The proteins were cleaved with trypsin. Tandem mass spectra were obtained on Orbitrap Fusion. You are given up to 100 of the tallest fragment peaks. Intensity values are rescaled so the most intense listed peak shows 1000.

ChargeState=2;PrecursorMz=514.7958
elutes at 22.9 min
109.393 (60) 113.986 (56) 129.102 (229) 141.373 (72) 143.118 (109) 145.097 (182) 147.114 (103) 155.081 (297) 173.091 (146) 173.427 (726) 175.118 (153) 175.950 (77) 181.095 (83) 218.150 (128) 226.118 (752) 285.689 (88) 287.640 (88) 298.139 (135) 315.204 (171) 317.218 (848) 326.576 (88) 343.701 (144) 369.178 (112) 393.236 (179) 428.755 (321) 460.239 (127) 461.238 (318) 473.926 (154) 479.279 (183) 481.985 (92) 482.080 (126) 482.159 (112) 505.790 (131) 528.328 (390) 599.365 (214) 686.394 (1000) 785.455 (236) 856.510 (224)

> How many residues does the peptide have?
The peptide is 10 residues long.

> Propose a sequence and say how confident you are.
ATAVSAPQKR, secure

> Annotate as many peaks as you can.
a2 (145.097); b2-H2O (155.081); b2 (173.091); y1 (175.118); b3-H2O (226.118); y6++ (343.701); y7++ (393.236); y8++ (428.755); y9++ (479.279); prec-H2O++ (505.790); y4 (528.328); y5 (599.365); y6 (686.394); y7 (785.455); y8 (856.510)

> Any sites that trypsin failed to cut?
Count: 1. Location: after K9.

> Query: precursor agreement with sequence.
Calculation gives m/z 514.7960, hence an error of -0.4 ppm.

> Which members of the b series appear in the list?
b2.